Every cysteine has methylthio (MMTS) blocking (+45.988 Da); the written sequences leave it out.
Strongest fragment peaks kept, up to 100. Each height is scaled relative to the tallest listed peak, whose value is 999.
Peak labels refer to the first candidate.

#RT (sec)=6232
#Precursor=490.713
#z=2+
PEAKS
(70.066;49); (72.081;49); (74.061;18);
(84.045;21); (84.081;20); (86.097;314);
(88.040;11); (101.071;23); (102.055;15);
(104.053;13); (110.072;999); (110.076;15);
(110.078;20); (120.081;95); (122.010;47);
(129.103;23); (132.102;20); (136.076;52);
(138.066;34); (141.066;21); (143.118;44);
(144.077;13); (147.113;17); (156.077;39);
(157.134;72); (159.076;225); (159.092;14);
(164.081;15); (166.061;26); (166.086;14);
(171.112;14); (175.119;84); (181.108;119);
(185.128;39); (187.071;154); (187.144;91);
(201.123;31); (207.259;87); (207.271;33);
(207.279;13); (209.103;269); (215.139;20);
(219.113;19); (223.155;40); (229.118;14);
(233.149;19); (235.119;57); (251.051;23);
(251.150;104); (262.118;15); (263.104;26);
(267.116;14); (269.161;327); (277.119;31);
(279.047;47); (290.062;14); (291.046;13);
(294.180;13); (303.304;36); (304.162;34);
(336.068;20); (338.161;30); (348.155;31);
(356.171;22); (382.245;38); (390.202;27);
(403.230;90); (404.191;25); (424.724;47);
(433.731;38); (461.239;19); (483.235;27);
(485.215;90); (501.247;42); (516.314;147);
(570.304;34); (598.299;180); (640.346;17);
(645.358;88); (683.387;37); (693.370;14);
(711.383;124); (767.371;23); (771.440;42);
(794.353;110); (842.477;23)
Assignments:
y1	175.119
y2	304.162
y3	403.230
y4	516.314
y5	645.358
y6	794.353
b2	187.071
b3	336.068
a1	88.040
a2	159.076
Imm-V	72.081
Imm-E-H2O	84.045
Imm-L/I	86.097
Imm-E	102.055
Sequence: DACELVER - 99%
Molecular formula: C38H65N11O15S2
Calculated mass: 979.4103 Da
Protein: Translation machinery-associated protein 16 (Tma16, Q9CR02)
Location: 73-80
Measured neutral mass: 979.411 Da

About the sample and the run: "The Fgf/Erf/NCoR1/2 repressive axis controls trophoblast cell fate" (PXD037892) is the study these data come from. Species of origin: Mus musculus. The sample: strain: TSGFP trophoblast stem cell line; material: trophoblast stem cells; genotype: Tbl1x-3xFlag overexpression; treatment: PD0325901; dose: 3 µM; extract: anti-FLAG co-immunoprecipitation of nuclear extract, on-bead digest; method: Q Exactive HF. The protease used was trypsin. For these spectra the fragmentation method was HCD.